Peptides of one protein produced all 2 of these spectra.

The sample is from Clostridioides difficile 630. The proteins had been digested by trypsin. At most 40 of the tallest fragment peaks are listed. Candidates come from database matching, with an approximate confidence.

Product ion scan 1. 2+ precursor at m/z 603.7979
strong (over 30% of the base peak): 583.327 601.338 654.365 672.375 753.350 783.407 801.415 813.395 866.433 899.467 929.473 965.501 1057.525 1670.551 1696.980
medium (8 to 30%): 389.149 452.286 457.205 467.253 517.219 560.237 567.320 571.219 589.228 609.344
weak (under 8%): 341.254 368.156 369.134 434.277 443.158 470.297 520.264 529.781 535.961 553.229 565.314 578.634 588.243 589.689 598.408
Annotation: b3 +KLV (341.25), b4 +E (470.30), b5 +M (601.34), b6 +A (672.38), b7 +E (801.42), b8 +Q (929.47), b9 +Q (1057.53), y3-NH3 (389.15), y5-H2O (588.24), y5-NH3 (589.23), b4-H2O (452.29), b5-H2O (583.33), b6-H2O (654.37), b7-H2O (783.41), b9-H2O++ (520.26), int. AEQQ (457.21)
Best match: KLVEMAEQQM (near certain)

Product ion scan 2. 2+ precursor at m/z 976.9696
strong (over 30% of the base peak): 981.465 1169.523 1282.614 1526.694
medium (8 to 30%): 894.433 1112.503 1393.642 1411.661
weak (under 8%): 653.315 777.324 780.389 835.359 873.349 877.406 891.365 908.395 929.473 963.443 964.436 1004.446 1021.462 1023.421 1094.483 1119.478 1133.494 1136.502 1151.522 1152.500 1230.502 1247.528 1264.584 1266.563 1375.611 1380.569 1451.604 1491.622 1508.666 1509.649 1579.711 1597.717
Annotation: y6 (780.39), y7 +N (894.43), y8 +S (981.47), y9 +M (1112.50), y10 +G (1169.52), y11 +L (1282.61), y12 +E (1411.66), y13 +N[Deamidated] (1526.69), y14 +A (1597.72), y7-NH3 (877.41), y8-H2O (963.44), y8-NH3 (964.44), y9-H2O (1094.48), y10-H2O (1151.52), y10-NH3 (1152.50), y12-H2O (1393.64), y13-H2O (1508.67), y13-NH3 (1509.65), y14-H2O (1579.71), b6-H2O (653.32)
Best match: LEIAN[Deamidated]ELGMSNYQQVDK (near certain)

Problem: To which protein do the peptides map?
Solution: Small, acid-soluble spore protein alpha (sspA, Q183C2).

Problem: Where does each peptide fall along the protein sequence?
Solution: LEIANELGMSNYQQVDK (24-40), KLVEMAEQQM (58-67).

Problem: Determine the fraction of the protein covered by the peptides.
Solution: 27 of 73 residues, which is 37%.